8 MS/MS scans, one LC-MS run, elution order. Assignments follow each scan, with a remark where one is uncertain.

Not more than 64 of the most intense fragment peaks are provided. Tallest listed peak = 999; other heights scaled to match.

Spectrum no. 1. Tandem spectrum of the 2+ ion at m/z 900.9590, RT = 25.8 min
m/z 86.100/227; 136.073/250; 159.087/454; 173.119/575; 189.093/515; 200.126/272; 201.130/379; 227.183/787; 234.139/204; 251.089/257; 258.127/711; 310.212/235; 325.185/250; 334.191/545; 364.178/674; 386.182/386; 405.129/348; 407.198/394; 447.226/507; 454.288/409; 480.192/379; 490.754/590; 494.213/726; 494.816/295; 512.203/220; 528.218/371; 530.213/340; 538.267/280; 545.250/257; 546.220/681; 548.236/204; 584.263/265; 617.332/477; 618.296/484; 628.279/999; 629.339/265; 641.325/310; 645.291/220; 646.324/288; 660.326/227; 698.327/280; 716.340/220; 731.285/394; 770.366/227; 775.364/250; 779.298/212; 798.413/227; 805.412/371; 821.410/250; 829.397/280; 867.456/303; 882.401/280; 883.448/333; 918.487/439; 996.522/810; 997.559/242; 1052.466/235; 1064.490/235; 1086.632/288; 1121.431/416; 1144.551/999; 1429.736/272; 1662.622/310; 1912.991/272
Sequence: KYDLSYLIPYNGNVAA
Probability: 0.90
Peak annotations:
m/z 86.100/227 = ?; 136.073/250 = Imm-Y; 159.087/454 = ?; 173.119/575 = ?; 189.093/515 = ?; 200.126/272 = ?; 201.130/379 = ?; 227.183/787 = ?; 234.139/204 = ?; 251.089/257 = ?; 258.127/711 = ?; 310.212/235 = ?; 325.185/250 = ?; 334.191/545 = ?; 364.178/674 = ?; 386.182/386 = ?; 405.129/348 = ?; 407.198/394 = b3; 447.226/507 = ?; 454.288/409 = ?; 480.192/379 = ?; 490.754/590 = ?; 494.213/726 = ?; 494.816/295 = ?; 512.203/220 = ?; 528.218/371 = y6-NH3; 530.213/340 = ?; 538.267/280 = ?; 545.250/257 = y6; 546.220/681 = ?; 548.236/204 = ?; 584.263/265 = ?; 617.332/477 = ?; 618.296/484 = ?; 628.279/999 = ?; 629.339/265 = ?; 641.325/310 = ?; 645.291/220 = ?; 646.324/288 = ?; 660.326/227 = ?; 698.327/280 = ?; 716.340/220 = ?; 731.285/394 = ?; 770.366/227 = b6; 775.364/250 = ?; 779.298/212 = ?; 798.413/227 = ?; 805.412/371 = y8; 821.410/250 = ?; 829.397/280 = ?; 867.456/303 = ?; 882.401/280 = ?; 883.448/333 = b7; 918.487/439 = y9; 996.522/810 = b8; 997.559/242 = ?; 1052.466/235 = ?; 1064.490/235 = ?; 1086.632/288 = ?; 1121.431/416 = ?; 1144.551/999 = ?; 1429.736/272 = ?; 1662.622/310 = ?; 1912.991/272 = ?

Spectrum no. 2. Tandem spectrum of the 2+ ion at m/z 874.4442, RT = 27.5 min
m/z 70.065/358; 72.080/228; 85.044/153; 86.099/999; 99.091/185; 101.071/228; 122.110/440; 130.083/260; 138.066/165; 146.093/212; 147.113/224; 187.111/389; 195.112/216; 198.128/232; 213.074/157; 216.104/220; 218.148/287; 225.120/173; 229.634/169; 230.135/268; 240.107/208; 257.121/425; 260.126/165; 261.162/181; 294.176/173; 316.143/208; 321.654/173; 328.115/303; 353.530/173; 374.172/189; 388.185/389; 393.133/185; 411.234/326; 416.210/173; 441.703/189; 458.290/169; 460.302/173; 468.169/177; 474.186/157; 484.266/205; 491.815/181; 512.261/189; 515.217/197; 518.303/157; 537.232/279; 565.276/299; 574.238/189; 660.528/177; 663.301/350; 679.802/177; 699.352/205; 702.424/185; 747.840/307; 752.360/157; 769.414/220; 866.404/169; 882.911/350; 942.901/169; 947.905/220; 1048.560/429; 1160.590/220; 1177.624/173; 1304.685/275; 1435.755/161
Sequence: SDLQQQFQALEELAK
Probability: 0.75
Peak annotations:
m/z 70.065/358 = ?; 72.080/228 = ?; 85.044/153 = ?; 86.099/999 = Imm-L/I; 99.091/185 = ?; 101.071/228 = Imm-Q; 122.110/440 = ?; 130.083/260 = y1-NH3; 138.066/165 = ?; 146.093/212 = ?; 147.113/224 = y1; 187.111/389 = ?; 195.112/216 = ?; 198.128/232 = ?; 213.074/157 = ?; 216.104/220 = ?; 218.148/287 = y2; 225.120/173 = ?; 229.634/169 = ?; 230.135/268 = ?; 240.107/208 = ?; 257.121/425 = ?; 260.126/165 = ?; 261.162/181 = ?; 294.176/173 = ?; 316.143/208 = b3; 321.654/173 = ?; 328.115/303 = ?; 353.530/173 = ?; 374.172/189 = ?; 388.185/389 = ?; 393.133/185 = ?; 411.234/326 = ?; 416.210/173 = ?; 441.703/189 = ?; 458.290/169 = ?; 460.302/173 = ?; 468.169/177 = ?; 474.186/157 = ?; 484.266/205 = ?; 491.815/181 = ?; 512.261/189 = ?; 515.217/197 = ?; 518.303/157 = ?; 537.232/279 = ?; 565.276/299 = ?; 574.238/189 = ?; 660.528/177 = ?; 663.301/350 = ?; 679.802/177 = ?; 699.352/205 = ?; 702.424/185 = y6; 747.840/307 = ?; 752.360/157 = ?; 769.414/220 = ?; 866.404/169 = ?; 882.911/350 = ?; 942.901/169 = ?; 947.905/220 = ?; 1048.560/429 = y9; 1160.590/220 = ?; 1177.624/173 = ?; 1304.685/275 = y11; 1435.755/161 = ?

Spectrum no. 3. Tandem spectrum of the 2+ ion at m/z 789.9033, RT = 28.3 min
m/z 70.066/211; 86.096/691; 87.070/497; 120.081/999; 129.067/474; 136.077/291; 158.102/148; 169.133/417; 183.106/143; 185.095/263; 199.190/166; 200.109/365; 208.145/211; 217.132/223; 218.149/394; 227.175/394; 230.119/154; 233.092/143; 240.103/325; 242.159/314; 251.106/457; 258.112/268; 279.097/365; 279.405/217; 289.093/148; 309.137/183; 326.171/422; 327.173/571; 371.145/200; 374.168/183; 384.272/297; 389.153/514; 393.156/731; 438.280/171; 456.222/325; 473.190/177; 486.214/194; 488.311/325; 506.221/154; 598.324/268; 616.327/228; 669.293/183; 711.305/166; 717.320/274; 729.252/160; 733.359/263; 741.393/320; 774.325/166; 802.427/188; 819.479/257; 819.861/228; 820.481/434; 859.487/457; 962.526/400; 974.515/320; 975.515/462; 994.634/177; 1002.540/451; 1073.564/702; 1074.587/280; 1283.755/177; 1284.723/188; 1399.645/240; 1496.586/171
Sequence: DYNIVDEELSILR
Probability: 0.95
Peak annotations:
m/z 70.066/211 = ?; 86.096/691 = Imm-L/I; 87.070/497 = ?; 120.081/999 = ?; 129.067/474 = ?; 136.077/291 = Imm-Y; 158.102/148 = ?; 169.133/417 = ?; 183.106/143 = ?; 185.095/263 = ?; 199.190/166 = ?; 200.109/365 = ?; 208.145/211 = ?; 217.132/223 = ?; 218.149/394 = ?; 227.175/394 = ?; 230.119/154 = ?; 233.092/143 = ?; 240.103/325 = ?; 242.159/314 = ?; 251.106/457 = a2; 258.112/268 = ?; 279.097/365 = b2; 279.405/217 = ?; 289.093/148 = ?; 309.137/183 = ?; 326.171/422 = ?; 327.173/571 = ?; 371.145/200 = ?; 374.168/183 = ?; 384.272/297 = ?; 389.153/514 = ?; 393.156/731 = ?; 438.280/171 = ?; 456.222/325 = ?; 473.190/177 = int(VDEE); 486.214/194 = ?; 488.311/325 = y4; 506.221/154 = b4; 598.324/268 = ?; 616.327/228 = ?; 669.293/183 = ?; 711.305/166 = ?; 717.320/274 = ?; 729.252/160 = ?; 733.359/263 = ?; 741.393/320 = ?; 774.325/166 = ?; 802.427/188 = ?; 819.479/257 = ?; 819.861/228 = ?; 820.481/434 = ?; 859.487/457 = y7; 962.526/400 = ?; 974.515/320 = y8; 975.515/462 = ?; 994.634/177 = ?; 1002.540/451 = ?; 1073.564/702 = y9; 1074.587/280 = ?; 1283.755/177 = ?; 1284.723/188 = ?; 1399.645/240 = ?; 1496.586/171 = ?

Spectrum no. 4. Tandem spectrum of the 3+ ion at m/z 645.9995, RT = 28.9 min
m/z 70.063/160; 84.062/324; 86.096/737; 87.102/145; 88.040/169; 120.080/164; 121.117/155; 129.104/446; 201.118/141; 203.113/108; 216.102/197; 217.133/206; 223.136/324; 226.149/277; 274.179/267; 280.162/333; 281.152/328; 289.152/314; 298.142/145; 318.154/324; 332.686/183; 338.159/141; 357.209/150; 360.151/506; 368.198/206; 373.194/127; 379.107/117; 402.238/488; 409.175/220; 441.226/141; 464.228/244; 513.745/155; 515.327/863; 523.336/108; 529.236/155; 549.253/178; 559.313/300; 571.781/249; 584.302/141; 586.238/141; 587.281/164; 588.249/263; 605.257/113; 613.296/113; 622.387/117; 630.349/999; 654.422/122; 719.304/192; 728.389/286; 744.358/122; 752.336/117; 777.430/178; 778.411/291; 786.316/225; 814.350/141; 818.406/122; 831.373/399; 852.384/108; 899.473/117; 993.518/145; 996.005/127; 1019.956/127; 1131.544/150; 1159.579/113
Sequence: KPFDVEDLNTFDILNR
Probability: 0.90
Peak annotations:
m/z 70.063/160 = Imm-P; 84.062/324 = ?; 86.096/737 = Imm-L/I; 87.102/145 = Imm-L/I+i; 88.040/169 = Imm-D; 120.080/164 = Imm-F; 121.117/155 = ?; 129.104/446 = ?; 201.118/141 = ?; 203.113/108 = ?; 216.102/197 = ?; 217.133/206 = ?; 223.136/324 = ?; 226.149/277 = b2; 274.179/267 = ?; 280.162/333 = ?; 281.152/328 = ?; 289.152/314 = y2; 298.142/145 = ?; 318.154/324 = ?; 332.686/183 = ?; 338.159/141 = ?; 357.209/150 = ?; 360.151/506 = int(PFD); 368.198/206 = ?; 373.194/127 = ?; 379.107/117 = ?; 402.238/488 = y3; 409.175/220 = ?; 441.226/141 = ?; 464.228/244 = b8-NH3(2+); 513.745/155 = ?; 515.327/863 = y4; 523.336/108 = ?; 529.236/155 = ?; 549.253/178 = ?; 559.313/300 = ?; 571.781/249 = b10-NH3(2+); 584.302/141 = ?; 586.238/141 = ?; 587.281/164 = ?; 588.249/263 = int(PFDVE); 605.257/113 = ?; 613.296/113 = ?; 622.387/117 = ?; 630.349/999 = y5; 654.422/122 = ?; 719.304/192 = ?; 728.389/286 = ?; 744.358/122 = ?; 752.336/117 = ?; 777.430/178 = y6; 778.411/291 = ?; 786.316/225 = ?; 814.350/141 = b7-NH3; 818.406/122 = ?; 831.373/399 = b7; 852.384/108 = ?; 899.473/117 = ?; 993.518/145 = ?; 996.005/127 = ?; 1019.956/127 = ?; 1131.544/150 = a10; 1159.579/113 = b10

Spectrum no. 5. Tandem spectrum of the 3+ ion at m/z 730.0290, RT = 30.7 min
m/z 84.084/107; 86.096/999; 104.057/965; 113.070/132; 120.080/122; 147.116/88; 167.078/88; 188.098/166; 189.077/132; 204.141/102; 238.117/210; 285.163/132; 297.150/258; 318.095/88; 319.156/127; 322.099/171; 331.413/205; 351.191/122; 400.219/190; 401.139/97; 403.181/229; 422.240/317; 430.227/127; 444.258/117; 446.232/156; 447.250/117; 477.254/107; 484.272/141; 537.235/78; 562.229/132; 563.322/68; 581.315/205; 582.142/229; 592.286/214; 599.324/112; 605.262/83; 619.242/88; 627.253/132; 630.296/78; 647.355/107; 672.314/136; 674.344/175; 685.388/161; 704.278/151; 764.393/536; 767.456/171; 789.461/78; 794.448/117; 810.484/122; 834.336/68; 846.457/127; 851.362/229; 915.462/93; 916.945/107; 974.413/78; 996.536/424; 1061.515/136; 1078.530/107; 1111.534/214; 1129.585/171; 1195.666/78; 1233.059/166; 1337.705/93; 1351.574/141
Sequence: MGASGGDKFLLDMATTAVAFGK
Probability: 0.90
Peak annotations:
m/z 84.084/107 = ?; 86.096/999 = Imm-L/I; 104.057/965 = a1; 113.070/132 = ?; 120.080/122 = Imm-F; 147.116/88 = y1; 167.078/88 = ?; 188.098/166 = ?; 189.077/132 = ?; 204.141/102 = y2; 238.117/210 = ?; 285.163/132 = ?; 297.150/258 = ?; 318.095/88 = ?; 319.156/127 = ?; 322.099/171 = ?; 331.413/205 = ?; 351.191/122 = y3; 400.219/190 = ?; 401.139/97 = ?; 403.181/229 = ?; 422.240/317 = y4; 430.227/127 = ?; 444.258/117 = ?; 446.232/156 = ?; 447.250/117 = ?; 477.254/107 = ?; 484.272/141 = ?; 537.235/78 = ?; 562.229/132 = ?; 563.322/68 = ?; 581.315/205 = ?; 582.142/229 = ?; 592.286/214 = ?; 599.324/112 = ?; 605.262/83 = ?; 619.242/88 = ?; 627.253/132 = ?; 630.296/78 = ?; 647.355/107 = ?; 672.314/136 = ?; 674.344/175 = ?; 685.388/161 = ?; 704.278/151 = b8; 764.393/536 = ?; 767.456/171 = ?; 789.461/78 = ?; 794.448/117 = y8; 810.484/122 = ?; 834.336/68 = b9-NH3; 846.457/127 = ?; 851.362/229 = b9; 915.462/93 = ?; 916.945/107 = ?; 974.413/78 = ?; 996.536/424 = y10; 1061.515/136 = ?; 1078.530/107 = ?; 1111.534/214 = y11; 1129.585/171 = ?; 1195.666/78 = ?; 1233.059/166 = ?; 1337.705/93 = y13; 1351.574/141 = ?

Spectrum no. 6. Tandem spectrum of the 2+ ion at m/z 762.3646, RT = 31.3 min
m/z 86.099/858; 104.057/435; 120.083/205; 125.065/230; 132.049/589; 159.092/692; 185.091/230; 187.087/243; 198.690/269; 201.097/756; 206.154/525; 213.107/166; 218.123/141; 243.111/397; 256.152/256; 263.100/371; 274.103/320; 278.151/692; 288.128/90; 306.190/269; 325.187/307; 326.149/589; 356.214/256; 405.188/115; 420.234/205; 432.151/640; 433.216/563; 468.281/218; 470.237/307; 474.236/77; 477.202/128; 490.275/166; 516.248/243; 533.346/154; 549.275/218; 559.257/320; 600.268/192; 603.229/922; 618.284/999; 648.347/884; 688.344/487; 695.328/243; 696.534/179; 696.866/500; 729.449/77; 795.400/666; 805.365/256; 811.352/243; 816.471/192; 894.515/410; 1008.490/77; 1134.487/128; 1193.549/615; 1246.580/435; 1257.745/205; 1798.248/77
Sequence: MPWTNVFDAALMK
Probability: 0.70
Peak annotations:
m/z 86.099/858 = Imm-L/I; 104.057/435 = a1; 120.083/205 = Imm-F; 125.065/230 = ?; 132.049/589 = ?; 159.092/692 = Imm-W; 185.091/230 = ?; 187.087/243 = ?; 198.690/269 = ?; 201.097/756 = a2; 206.154/525 = ?; 213.107/166 = ?; 218.123/141 = ?; 243.111/397 = ?; 256.152/256 = ?; 263.100/371 = ?; 274.103/320 = ?; 278.151/692 = y2; 288.128/90 = ?; 306.190/269 = ?; 325.187/307 = ?; 326.149/589 = ?; 356.214/256 = ?; 405.188/115 = ?; 420.234/205 = ?; 432.151/640 = ?; 433.216/563 = ?; 468.281/218 = ?; 470.237/307 = ?; 474.236/77 = ?; 477.202/128 = ?; 490.275/166 = ?; 516.248/243 = ?; 533.346/154 = ?; 549.275/218 = ?; 559.257/320 = ?; 600.268/192 = ?; 603.229/922 = ?; 618.284/999 = ?; 648.347/884 = y6; 688.344/487 = y12-NH3(2+); 695.328/243 = ?; 696.534/179 = ?; 696.866/500 = y12(2+); 729.449/77 = ?; 795.400/666 = y7; 805.365/256 = ?; 811.352/243 = ?; 816.471/192 = ?; 894.515/410 = ?; 1008.490/77 = y9; 1134.487/128 = ?; 1193.549/615 = ?; 1246.580/435 = b11; 1257.745/205 = ?; 1798.248/77 = ?

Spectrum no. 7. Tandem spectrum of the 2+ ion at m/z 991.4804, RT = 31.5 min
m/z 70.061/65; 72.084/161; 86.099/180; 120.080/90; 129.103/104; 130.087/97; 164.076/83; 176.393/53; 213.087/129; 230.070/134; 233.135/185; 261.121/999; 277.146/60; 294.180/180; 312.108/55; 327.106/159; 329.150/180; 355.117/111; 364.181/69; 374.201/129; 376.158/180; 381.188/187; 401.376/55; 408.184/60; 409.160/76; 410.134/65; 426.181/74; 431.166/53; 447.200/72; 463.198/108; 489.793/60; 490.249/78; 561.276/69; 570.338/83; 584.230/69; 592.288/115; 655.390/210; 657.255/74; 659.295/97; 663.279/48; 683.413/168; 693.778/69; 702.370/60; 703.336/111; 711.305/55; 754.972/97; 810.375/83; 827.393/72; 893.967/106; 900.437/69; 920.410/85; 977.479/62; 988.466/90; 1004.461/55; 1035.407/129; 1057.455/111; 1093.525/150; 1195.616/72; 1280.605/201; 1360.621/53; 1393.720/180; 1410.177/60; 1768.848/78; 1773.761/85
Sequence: VNDPYISTDYMIYLFK
Probability: 0.99
Peak annotations:
m/z 70.061/65 = ?; 72.084/161 = ?; 86.099/180 = ?; 120.080/90 = Imm-F; 129.103/104 = y1-H2O; 130.087/97 = y1-NH3; 164.076/83 = ?; 176.393/53 = ?; 213.087/129 = ?; 230.070/134 = ?; 233.135/185 = ?; 261.121/999 = ?; 277.146/60 = y2-NH3; 294.180/180 = y2; 312.108/55 = b3-NH3; 327.106/159 = ?; 329.150/180 = b3; 355.117/111 = ?; 364.181/69 = int(YIS); 374.201/129 = ?; 376.158/180 = ?; 381.188/187 = ?; 401.376/55 = ?; 408.184/60 = b4-H2O; 409.160/76 = b4-NH3; 410.134/65 = int(DYM); 426.181/74 = ?; 431.166/53 = ?; 447.200/72 = ?; 463.198/108 = ?; 489.793/60 = ?; 490.249/78 = ?; 561.276/69 = ?; 570.338/83 = y4; 584.230/69 = ?; 592.288/115 = ?; 655.390/210 = ?; 657.255/74 = ?; 659.295/97 = ?; 663.279/48 = ?; 683.413/168 = y5; 693.778/69 = ?; 702.370/60 = b6; 703.336/111 = ?; 711.305/55 = ?; 754.972/97 = ?; 810.375/83 = ?; 827.393/72 = y13(2+); 893.967/106 = ?; 900.437/69 = ?; 920.410/85 = ?; 977.479/62 = y7; 988.466/90 = ?; 1004.461/55 = ?; 1035.407/129 = ?; 1057.455/111 = ?; 1093.525/150 = ?; 1195.616/72 = ?; 1280.605/201 = y10; 1360.621/53 = ?; 1393.720/180 = y11; 1410.177/60 = ?; 1768.848/78 = y14; 1773.761/85 = ?

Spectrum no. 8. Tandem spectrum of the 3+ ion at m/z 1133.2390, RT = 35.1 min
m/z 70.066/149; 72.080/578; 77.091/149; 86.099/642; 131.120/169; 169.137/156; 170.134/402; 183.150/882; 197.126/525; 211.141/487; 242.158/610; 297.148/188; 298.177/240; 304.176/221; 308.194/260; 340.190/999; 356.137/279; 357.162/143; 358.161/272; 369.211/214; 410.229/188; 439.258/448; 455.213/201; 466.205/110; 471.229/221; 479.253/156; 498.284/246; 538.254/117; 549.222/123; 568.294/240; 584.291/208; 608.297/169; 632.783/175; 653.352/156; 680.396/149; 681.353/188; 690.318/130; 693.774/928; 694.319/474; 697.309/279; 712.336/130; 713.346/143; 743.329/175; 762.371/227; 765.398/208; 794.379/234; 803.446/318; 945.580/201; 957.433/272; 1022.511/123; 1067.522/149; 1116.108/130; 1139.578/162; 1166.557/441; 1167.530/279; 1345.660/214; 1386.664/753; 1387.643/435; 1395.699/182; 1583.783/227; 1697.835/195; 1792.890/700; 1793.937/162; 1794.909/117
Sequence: LQAAAEQPEEVPIEVPLPVPLEEDIAWEER picked at isotope +1
Probability: 0.75
Alternatives: LQAAAEQ(deam)PEEVPIEVPLPVPLEEDIAWEER 0.10
Either deamidation, or the instrument picked a heavier isotope.
Peak annotations for the leading candidate:
m/z 70.066/149 = Imm-P; 72.080/578 = Imm-V; 77.091/149 = ?; 86.099/642 = Imm-L/I; 131.120/169 = ?; 169.137/156 = ?; 170.134/402 = ?; 183.150/882 = ?; 197.126/525 = ?; 211.141/487 = ?; 242.158/610 = b2; 297.148/188 = ?; 298.177/240 = ?; 304.176/221 = ?; 308.194/260 = int(PLP); 340.190/999 = int(PIE); 356.137/279 = ?; 357.162/143 = ?; 358.161/272 = int(EEV); 369.211/214 = ?; 410.229/188 = ?; 439.258/448 = int(EVPI); 455.213/201 = int(PEEV); 466.205/110 = ?; 471.229/221 = ?; 479.253/156 = ?; 498.284/246 = ?; 538.254/117 = ?; 549.222/123 = ?; 568.294/240 = ?; 584.291/208 = b6; 608.297/169 = ?; 632.783/175 = ?; 653.352/156 = ?; 680.396/149 = ?; 681.353/188 = ?; 690.318/130 = y5; 693.774/928 = ?; 694.319/474 = ?; 697.309/279 = ?; 712.336/130 = b7; 713.346/143 = b7+i; 743.329/175 = ?; 762.371/227 = ?; 765.398/208 = ?; 794.379/234 = ?; 803.446/318 = ?; 945.580/201 = ?; 957.433/272 = ?; 1022.511/123 = ?; 1067.522/149 = b10; 1116.108/130 = y19(2+); 1139.578/162 = ?; 1166.557/441 = b11; 1167.530/279 = ?; 1345.660/214 = ?; 1386.664/753 = y11; 1387.643/435 = ?; 1395.699/182 = ?; 1583.783/227 = ?; 1697.835/195 = ?; 1792.890/700 = y15; 1793.937/162 = ?; 1794.909/117 = ?

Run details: The biological material was derived from Apis mellifera. Semen from mature males pooled, sperm pelleted by repeated centrifugation in Hayes solution; trypsin digestion; MudPIT: strong cation exchange then C18 reverse-phase HPLC on Agilent QTOF; 2D PAGE spots on C18 with Agilent ion trap. The sample: material: sperm; time: adult male, 2-3 weeks after emergence; method: MudPIT, strong cation exchange then C18, Agilent QTOF. Cleavage enzyme: trypsin.